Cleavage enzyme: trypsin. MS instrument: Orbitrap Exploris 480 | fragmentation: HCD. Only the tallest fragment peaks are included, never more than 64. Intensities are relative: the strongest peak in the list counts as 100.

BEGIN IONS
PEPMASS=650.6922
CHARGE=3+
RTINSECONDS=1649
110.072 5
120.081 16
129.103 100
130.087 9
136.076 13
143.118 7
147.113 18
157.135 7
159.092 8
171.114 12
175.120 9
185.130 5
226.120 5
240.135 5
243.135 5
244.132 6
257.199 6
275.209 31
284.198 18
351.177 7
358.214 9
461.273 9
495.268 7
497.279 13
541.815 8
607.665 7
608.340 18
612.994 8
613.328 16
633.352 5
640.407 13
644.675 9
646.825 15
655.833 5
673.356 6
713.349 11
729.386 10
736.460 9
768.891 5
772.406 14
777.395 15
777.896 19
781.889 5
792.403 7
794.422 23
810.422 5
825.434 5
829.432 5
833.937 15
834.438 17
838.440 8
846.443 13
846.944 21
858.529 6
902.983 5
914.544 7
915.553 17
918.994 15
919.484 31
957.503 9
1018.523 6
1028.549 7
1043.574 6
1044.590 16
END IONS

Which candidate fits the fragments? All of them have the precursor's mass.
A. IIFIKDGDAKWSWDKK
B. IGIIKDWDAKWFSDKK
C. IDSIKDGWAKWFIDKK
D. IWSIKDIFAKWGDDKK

B
Count the b and y ions that match: 4 for A, 11 for B, 5 for C and 4 for D.

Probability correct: 0.99
Assignments: y1 at 147.113 | y2 at 275.209 | y6 at 810.422 | y10^2 at 655.833 | y11^2 at 713.349 | y12^2 at 777.395 | y13^2 at 833.937 | y15^2 at 918.994 | y15^3 at 612.994 | b2 at 171.114 | b3 at 284.198 | b6 at 640.407 | y1-18 at 129.103 | y1-17 at 130.087 | y2-18 at 257.199 | y6-18 at 792.403 | y10-18^2 at 646.825 | b13-17^2 at 772.406 | b14-18^2 at 829.432 | a2 at 143.118 | imm. F at 120.081 | imm. W at 159.092 | y15^3 13C at 613.328 | y12^2 13C at 777.896 | y13^2 13C at 834.438